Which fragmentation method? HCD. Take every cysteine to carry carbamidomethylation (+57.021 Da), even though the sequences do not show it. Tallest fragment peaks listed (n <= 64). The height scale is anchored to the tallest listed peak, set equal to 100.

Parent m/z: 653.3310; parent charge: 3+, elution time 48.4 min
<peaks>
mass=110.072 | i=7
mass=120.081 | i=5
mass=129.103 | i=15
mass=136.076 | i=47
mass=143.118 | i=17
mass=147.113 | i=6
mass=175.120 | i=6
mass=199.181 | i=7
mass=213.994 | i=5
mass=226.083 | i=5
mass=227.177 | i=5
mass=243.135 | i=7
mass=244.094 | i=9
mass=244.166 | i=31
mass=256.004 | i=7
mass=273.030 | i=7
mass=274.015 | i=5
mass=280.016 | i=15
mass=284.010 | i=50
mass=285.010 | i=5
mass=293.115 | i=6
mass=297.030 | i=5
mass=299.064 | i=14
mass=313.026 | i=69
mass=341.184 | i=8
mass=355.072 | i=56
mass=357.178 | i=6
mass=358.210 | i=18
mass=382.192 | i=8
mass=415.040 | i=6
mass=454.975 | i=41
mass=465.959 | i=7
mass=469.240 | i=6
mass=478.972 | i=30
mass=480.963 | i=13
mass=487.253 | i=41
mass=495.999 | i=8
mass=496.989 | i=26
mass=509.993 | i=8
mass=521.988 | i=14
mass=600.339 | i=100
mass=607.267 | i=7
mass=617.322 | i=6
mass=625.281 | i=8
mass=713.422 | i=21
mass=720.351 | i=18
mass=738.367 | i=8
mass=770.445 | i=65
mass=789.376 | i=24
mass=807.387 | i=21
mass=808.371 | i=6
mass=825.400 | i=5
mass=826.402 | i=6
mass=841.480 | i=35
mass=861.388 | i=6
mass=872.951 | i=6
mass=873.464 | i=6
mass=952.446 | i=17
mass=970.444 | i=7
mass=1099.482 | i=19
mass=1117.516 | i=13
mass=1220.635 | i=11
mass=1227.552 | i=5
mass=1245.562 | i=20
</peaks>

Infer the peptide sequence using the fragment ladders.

The precursor sits at m/z 653.3310 with charge 3+, so the neutral mass is 1956.971 Da.

y series, C-terminal end first, starting from the mass of water plus a proton (19.018):
y1 147.113: +128.095 = K
y2 244.166: +97.053 = P
y3 358.210: +114.044 = N
y4 487.253: +129.043 = E
y5 600.339: +113.086 = L/I
y6 713.422: +113.083 = L/I
y7 770.445: +57.023 = G
y8 841.480: +71.035 = A
y 1220.635: +379.155 = a gap that this step does not resolve
How far from the last y ion to MH+? 737.34 = a gap that this step does not resolve

Series: b; read from: N-terminus; start: a proton (1.007):
b2 244.094: +243.087 = a gap that may be D + Q, or E + N, or G + W (this step gives no order)
b3 357.178: +113.084 = L/I
b5 625.281: +268.103 = a gap that may be H + M (this step gives no order)
b6 738.367: +113.086 = L/I
b7 825.400: +87.033 = S
b9 1117.516: +292.116 = a gap that may be E + Y (this step gives no order)
b 1245.562: +128.046 = a gap that may be Q, or A + G (this step gives no order)

Reading, N- to C-terminus: (243.087 Da)L(268.103 Da)LS(292.116 Da)AGLLENPK (unresolved stretches are given as masses). L stands for leucine or isoleucine, which have the same mass.

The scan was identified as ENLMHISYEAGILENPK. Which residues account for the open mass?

243.087 Da is EN, whose residues add up to 243.086.
268.103 Da is MH, whose residues add up to 268.099.
292.116 Da is YE, whose residues add up to 292.106.
Total: 1956.962 Da calculated, 1956.971 Da from the precursor.

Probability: 0.99
Peak labels:
m/z 147.11: y1
m/z 244.17: y2
m/z 358.21: y3
m/z 487.25: y4
m/z 600.34: y5
m/z 713.42: y6
m/z 770.45: y7
m/z 841.48: y8
m/z 1220.64: y11
m/z 244.09: b2
m/z 357.18: b3
m/z 625.28: b5
m/z 738.37: b6
m/z 825.40: b7
m/z 1117.52: b9
m/z 1245.56: b11
m/z 129.10: y1-H2O
m/z 341.18: y3-NH3
m/z 469.24: y4-H2O
m/z 226.08: b2-H2O
m/z 607.27: b5-H2O
m/z 720.35: b6-H2O
m/z 807.39: b7-H2O
m/z 808.37: b7-NH3
m/z 970.44: b8-H2O
m/z 1099.48: b9-H2O
m/z 1227.55: b11-H2O
m/z 199.18: internal IL-CO
m/z 227.18: internal IL
m/z 243.14: internal LE
m/z 293.12: internal YE
m/z 382.19: internal LMH
m/z 110.07: imm(H)
m/z 136.08: imm(Y)
m/z 826.40: b7 isotope